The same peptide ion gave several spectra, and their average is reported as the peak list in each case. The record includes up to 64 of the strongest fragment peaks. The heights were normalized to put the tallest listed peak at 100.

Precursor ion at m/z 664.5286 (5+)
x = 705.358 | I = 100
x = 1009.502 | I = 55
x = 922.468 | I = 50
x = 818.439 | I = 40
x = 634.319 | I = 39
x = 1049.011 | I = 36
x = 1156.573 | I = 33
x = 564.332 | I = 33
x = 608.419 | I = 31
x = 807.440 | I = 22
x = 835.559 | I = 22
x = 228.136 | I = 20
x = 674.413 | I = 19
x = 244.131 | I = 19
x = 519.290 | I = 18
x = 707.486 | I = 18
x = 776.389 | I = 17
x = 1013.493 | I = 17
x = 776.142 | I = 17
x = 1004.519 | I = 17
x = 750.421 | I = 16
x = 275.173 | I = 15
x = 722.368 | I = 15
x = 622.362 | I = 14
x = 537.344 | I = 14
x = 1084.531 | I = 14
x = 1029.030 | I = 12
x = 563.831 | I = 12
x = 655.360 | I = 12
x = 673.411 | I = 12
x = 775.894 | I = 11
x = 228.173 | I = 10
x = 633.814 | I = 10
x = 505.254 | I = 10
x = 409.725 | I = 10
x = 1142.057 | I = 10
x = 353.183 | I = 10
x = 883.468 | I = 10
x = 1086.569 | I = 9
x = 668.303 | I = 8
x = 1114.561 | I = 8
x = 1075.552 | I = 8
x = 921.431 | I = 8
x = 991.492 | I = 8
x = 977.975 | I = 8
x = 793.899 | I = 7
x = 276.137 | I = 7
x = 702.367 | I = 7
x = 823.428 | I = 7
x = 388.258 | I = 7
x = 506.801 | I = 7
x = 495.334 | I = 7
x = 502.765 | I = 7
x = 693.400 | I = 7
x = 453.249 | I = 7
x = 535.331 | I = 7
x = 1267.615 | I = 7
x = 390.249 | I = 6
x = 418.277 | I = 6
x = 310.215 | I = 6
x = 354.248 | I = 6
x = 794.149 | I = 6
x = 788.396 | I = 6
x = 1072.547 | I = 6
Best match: FAGTGDSHIAFASPDENRSVLAAWIADESKR
Certainty: probable, 90%
PTMs: none | Molecular formula: C145H220N42O48 | Matched intensity: 27% | Bond coverage: 10 of 30 | Protein's organism: Escherichia coli
Ions assigned: 390.25 (y3), 519.29 (y4), 634.32 (y5), 705.36 (y6), 353.18 (y6 2+), 818.44 (y7), 409.73 (y7 2+), 1004.52 (y8), 502.77 (y8 2+), 1075.55 (y9), 1029.03 (y18 2+), 1072.55 (y19 2+), 276.14 (b3)

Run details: The sample material stems from Escherichia coli. Fragmentation by HCD.